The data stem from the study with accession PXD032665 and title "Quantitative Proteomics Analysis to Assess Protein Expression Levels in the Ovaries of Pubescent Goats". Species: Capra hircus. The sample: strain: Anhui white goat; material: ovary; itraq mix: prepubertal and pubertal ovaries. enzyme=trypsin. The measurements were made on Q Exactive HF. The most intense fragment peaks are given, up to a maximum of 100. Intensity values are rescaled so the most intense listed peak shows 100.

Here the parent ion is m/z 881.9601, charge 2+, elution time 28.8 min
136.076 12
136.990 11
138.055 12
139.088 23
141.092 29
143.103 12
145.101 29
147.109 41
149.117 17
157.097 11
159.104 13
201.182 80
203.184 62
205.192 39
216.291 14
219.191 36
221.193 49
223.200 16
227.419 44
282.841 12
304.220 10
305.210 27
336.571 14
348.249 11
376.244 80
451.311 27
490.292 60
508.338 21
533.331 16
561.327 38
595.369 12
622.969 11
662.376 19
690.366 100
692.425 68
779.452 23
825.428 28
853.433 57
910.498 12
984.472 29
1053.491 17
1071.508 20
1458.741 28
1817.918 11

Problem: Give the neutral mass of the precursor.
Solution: From (m/z − 1.00728) × 2 we get 1761.906 Da.

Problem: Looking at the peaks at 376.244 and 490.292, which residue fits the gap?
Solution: Difference 114.048, in line with asparagine (N) (residue mass 114.043).

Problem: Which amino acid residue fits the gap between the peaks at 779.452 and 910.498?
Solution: The gap equals 131.046 and corresponds to methionine (M), which has a residue mass of 131.040.

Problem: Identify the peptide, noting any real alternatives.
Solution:
#1 (itraq8)-ANAEYMSPSGK(itraq8) (confident)

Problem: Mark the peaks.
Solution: immonium Y (136.076), whole tag (305.210), a1 (348.249), b1 (376.244), y1 (451.311), b2 (490.292), y2 (508.338), a3 (533.331), b3 (561.327), y3 (595.369), a4 (662.376), b4 (690.366), y4 (692.425), y5 (779.452), b5 (853.433), y6 (910.498), b6 (984.472), b7-H2O (1053.491), b7 (1071.508)

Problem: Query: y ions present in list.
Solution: y1, y2, y3, y4, y5 and y6.